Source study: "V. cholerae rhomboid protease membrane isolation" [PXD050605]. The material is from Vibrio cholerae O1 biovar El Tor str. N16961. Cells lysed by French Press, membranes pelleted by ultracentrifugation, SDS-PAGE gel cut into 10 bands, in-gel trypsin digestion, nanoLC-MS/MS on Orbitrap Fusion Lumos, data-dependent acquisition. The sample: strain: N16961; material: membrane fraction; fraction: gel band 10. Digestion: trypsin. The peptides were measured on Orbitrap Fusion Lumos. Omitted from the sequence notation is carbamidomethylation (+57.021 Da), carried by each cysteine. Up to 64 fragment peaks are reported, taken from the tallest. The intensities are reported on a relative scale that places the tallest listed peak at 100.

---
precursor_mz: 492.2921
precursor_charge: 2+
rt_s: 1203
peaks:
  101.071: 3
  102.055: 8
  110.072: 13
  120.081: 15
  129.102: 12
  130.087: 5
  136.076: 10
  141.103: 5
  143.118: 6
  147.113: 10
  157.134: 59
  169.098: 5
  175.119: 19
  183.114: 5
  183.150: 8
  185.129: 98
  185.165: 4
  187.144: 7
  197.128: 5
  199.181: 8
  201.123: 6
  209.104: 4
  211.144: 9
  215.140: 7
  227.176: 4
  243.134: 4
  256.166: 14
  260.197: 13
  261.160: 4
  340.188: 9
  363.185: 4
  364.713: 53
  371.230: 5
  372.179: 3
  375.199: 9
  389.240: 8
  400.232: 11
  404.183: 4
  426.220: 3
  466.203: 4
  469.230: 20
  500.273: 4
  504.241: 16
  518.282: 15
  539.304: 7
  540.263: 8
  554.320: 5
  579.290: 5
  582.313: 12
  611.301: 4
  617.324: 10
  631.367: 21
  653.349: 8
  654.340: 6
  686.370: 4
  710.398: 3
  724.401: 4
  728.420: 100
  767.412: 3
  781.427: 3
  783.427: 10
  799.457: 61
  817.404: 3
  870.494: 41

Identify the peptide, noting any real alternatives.
AIAPTAAGRR, 0.95

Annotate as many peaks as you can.
y1	175.119
y6	631.367
y7	728.420
y7++	364.713
y8	799.457
y8++	400.232
b2	185.129
b3	256.166
a2	157.134
AP-CO internal	141.103
AP internal	169.098
Probable second peptide in the scan: ILTQAEAEIEAER (3+, m/z 491.59): b2 227.176, y3 375.199, y4 504.241, y5 617.324, y7 817.404